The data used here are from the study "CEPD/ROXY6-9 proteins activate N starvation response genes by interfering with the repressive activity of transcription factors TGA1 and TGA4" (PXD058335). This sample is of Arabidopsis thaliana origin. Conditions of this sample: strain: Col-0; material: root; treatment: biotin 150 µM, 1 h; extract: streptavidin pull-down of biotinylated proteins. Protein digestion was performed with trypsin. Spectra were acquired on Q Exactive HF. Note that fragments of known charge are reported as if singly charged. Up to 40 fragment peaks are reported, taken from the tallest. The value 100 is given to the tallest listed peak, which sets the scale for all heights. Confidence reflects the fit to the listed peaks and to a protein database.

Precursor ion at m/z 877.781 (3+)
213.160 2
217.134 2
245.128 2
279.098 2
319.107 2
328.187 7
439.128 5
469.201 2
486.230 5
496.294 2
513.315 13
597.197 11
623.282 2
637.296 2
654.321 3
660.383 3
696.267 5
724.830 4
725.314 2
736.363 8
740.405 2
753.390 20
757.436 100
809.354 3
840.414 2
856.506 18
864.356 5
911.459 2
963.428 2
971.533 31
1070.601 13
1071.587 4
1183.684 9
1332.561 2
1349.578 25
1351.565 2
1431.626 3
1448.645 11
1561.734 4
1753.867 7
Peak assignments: 513.315 -> y4, 660.383 -> y5, 757.436 -> y6, 856.506 -> y7, 971.533 -> y8, 1070.601 -> y9, 1183.684 -> y10, 486.230 -> b5, 654.321 -> b7, 753.390 -> b8, 840.414 -> b9, 911.459 -> b10, 1349.578 -> b13, 1448.645 -> b14, 1561.734 -> b15, 740.405 -> y6-NH3, 469.201 -> b5-NH3, 637.296 -> b7-NH3, 736.363 -> b8-NH3, 1332.561 -> b13-NH3, 1431.626 -> b14-NH3, 213.160 -> int VL, 217.134 -> int PF-CO, 245.128 -> int PF, 279.098 -> int YD, 319.107 -> int SAC[+57.0215], 328.187 -> int DVL, 439.128 -> int C[+57.0215]YD
Possible identities:
- LSGNNPAVSAC[+57.0215]YDVLVDVPFPIQR (secure, 99%)
Modified residues: carbamidomethylation on C11 | Chemical formula: C117H183N31O36S | Theoretical neutral mass: 2630.3163 Da